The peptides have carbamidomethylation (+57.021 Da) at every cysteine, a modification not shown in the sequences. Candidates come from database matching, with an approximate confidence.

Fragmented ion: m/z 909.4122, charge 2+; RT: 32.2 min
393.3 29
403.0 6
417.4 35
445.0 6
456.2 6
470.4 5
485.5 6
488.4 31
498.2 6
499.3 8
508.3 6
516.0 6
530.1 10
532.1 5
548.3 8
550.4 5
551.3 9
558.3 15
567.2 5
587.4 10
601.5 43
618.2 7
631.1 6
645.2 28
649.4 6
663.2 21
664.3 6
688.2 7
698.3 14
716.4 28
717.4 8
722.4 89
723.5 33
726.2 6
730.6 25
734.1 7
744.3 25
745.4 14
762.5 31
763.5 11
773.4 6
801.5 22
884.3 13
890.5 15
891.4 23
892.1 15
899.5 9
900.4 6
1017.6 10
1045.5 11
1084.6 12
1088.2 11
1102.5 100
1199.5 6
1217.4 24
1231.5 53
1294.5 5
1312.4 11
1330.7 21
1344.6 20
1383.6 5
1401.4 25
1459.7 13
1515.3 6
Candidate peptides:
- AGETDLEGEDAELANGAR (confident)
PTMs: none | Molecular formula: C72H116N22O33 | Calculated mass: 1816.8075 Da | Bonds covered: 9 of 17 | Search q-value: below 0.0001 | Measured neutral mass: 1816.810 Da
Peak labels:
393.3 29 unknown
403.0 6 unknown
417.4 35 y4
445.0 6 unknown
456.2 6 b5-H2O
470.4 5 y5-H2O
485.5 6 unknown
488.4 31 y5
498.2 6 unknown
499.3 8 unknown
508.3 6 unknown
516.0 6 unknown
530.1 10 unknown
532.1 5 unknown
548.3 8 unknown
550.4 5 unknown
551.3 9 unknown
558.3 15 unknown
567.2 5 unknown
587.4 10 b6
601.5 43 y6
618.2 7 unknown
631.1 6 unknown
645.2 28 unknown
649.4 6 unknown
663.2 21 unknown
664.3 6 unknown
688.2 7 a7
698.3 14 b7-H2O
716.4 28 b7
717.4 8 b7 M+1
722.4 89 unknown
723.5 33 unknown
726.2 6 unknown
730.6 25 y7 or y14(2+)
734.1 7 unknown
744.3 25 unknown
745.4 14 unknown
762.5 31 unknown
763.5 11 unknown
773.4 6 b8
801.5 22 y8
884.3 13 b9-H2O
890.5 15 unknown
891.4 23 unknown
892.1 15 unknown
899.5 9 y9-NH3
900.4 6 y9-NH3 M+1
1017.6 10 b10
1045.5 11 y10
1084.6 12 y11-H2O
1088.2 11 unknown
1102.5 100 y11
1199.5 6 b12-H2O
1217.4 24 b12
1231.5 53 y12
1294.5 5 unknown
1312.4 11 unknown
1330.7 21 b13
1344.6 20 y13
1383.6 5 b14-H2O
1401.4 25 b14
1459.7 13 y14
1515.3 6 unknown

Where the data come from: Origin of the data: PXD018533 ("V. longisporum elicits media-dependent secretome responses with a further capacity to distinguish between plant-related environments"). Source organism: Verticillium longisporum. Conditions of this sample: strain: Vl43; material: culture supernatant (exoproteome); medium: simulated xylem medium; time: 4 days in test medium after 4 days pre-culture. The protein sample was treated with trypsin for digestion. Spectra from LTQ Orbitrap Velos, fragmentation method CID. Fragment m/z values are accurate only to about 0.5.